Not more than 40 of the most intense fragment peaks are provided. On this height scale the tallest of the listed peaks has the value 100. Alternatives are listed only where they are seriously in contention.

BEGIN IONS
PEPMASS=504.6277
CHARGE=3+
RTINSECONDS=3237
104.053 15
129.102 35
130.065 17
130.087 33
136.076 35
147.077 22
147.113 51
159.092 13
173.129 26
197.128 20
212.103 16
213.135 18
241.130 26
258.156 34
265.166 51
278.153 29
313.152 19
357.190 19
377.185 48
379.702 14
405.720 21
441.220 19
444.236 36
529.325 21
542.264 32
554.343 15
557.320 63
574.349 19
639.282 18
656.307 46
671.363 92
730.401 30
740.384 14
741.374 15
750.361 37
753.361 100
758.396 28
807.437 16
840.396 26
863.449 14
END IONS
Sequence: RGLNLAANAAVTAAAK
Probability: 60%
Also possible: none
Fragment matches: 129.10: y1-H2O+, 130.09: y1-NH3+, 147.11: y1+, 554.34: b5+
Likely interfering peptide: TRWLNSPNTYMK/3 at m/z 504.25, with 258.16: b2+, 278.15: y2+, 441.22: y3+, 444.24: b3+, 542.26: y4+, 557.32: b4+, 656.31: y5+, 671.36: b5+, 753.36: y6+, 758.40: b6+, 840.40: y7+

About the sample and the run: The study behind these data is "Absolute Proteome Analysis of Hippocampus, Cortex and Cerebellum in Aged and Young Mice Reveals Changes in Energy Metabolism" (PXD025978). The analysed material came from Mus musculus. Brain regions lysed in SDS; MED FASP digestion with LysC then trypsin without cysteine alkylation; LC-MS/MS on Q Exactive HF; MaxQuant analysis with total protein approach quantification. Protease used: trypsin. Precursors were fragmented using HCD; instrument: Q Exactive HF.